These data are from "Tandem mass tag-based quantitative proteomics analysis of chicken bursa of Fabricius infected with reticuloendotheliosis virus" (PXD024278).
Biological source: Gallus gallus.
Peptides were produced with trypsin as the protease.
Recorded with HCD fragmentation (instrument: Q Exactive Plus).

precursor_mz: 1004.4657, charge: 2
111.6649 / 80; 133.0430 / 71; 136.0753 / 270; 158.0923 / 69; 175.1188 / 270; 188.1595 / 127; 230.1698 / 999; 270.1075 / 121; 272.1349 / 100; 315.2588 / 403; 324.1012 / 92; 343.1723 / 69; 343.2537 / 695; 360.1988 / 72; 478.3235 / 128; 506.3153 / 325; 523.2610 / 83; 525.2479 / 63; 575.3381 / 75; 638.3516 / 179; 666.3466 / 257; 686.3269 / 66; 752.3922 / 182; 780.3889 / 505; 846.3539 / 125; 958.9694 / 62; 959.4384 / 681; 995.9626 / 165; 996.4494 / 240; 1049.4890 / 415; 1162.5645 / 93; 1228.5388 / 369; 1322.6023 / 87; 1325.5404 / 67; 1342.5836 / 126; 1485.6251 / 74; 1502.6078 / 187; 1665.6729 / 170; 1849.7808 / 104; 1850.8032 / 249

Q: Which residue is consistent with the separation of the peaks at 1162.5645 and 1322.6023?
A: A residue mass of 160.0306, that of cysteine (C) with carbamidomethylation, matches the observed gap of 160.0378.

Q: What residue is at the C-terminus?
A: R, that is, arginine.

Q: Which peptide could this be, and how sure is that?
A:
1) (tmt)-LYC(cam)NPGDIC(cam)YYANR (secure)

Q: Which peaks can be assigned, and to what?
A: C(cam) immonium = 133.0430 | Y immonium = 136.0753 | y_1-NH3 = 158.0923 | y_1 = 175.1188 | intact tag = 230.1698 | int PGD = 270.1075 | y_2-NH3 = 272.1349 | a_1 = 315.2588 | int YC(cam) = 324.1012 | y_3-NH3 = 343.1723 | b_1 = 343.2537 | y_3 = 360.1988 | a_2 = 478.3235 | b_2 = 506.3153 | y_4 = 523.2610 | a_3 = 638.3516 | b_3 = 666.3466 | y_5 = 686.3269 | a_4 = 752.3922 | b_4 = 780.3889 | y_6 = 846.3539 | y_7 = 959.4384 | b_7 = 1049.4890 | b_8 = 1162.5645 | y_10 = 1228.5388 | b_9 = 1322.6023 | y_11 = 1342.5836 | y_12 = 1502.6078 | y_13 = 1665.6729

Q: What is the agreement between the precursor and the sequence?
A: Computed m/z 1004.4664, giving -0.7 ppm error.

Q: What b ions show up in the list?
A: b1, b2, b3, b4, b7, b8 and b9.